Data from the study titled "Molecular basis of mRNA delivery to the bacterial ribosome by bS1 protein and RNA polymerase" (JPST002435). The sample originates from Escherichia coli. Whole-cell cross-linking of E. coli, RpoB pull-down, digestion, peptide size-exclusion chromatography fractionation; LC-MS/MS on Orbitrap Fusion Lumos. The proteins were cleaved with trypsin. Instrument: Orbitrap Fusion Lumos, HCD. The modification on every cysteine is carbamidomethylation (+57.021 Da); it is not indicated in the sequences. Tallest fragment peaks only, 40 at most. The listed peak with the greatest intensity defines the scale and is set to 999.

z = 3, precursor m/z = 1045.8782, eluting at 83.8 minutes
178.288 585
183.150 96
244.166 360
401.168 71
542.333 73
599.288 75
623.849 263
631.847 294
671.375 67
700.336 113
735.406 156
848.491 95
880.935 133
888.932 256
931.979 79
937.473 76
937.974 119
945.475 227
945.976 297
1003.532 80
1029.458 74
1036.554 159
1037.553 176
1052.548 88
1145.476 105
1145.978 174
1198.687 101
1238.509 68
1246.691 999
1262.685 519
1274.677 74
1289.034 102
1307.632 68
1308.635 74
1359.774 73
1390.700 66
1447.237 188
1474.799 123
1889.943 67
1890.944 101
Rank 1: IKNSVETMM(ox)VNLEGVDIPLGMISQYLPK - 0.45; IKNSVETM(ox)MVNLEGVDIPLGMISQYLPK - 0.45
Localization is not certain.
Protein's organism: Escherichia coli
Assigned peaks under the best match: 1246.691 (y11+), 244.166 (y2+), 945.976 (b17++ iso1), 623.849 (y11++), 888.932 (b16++), 945.475 (b17++), 1037.553 (y9+ iso1), 1036.554 (y9+), 735.406 (y6+), 1474.799 (y13+), 1890.944 (b17+ iso1), 848.491 (y7+), 542.333 (b5+), 1359.774 (y12+), 401.168 (internal EGVD), 1889.943 (b17+), 671.375 (b6+), 1390.700 (y25++)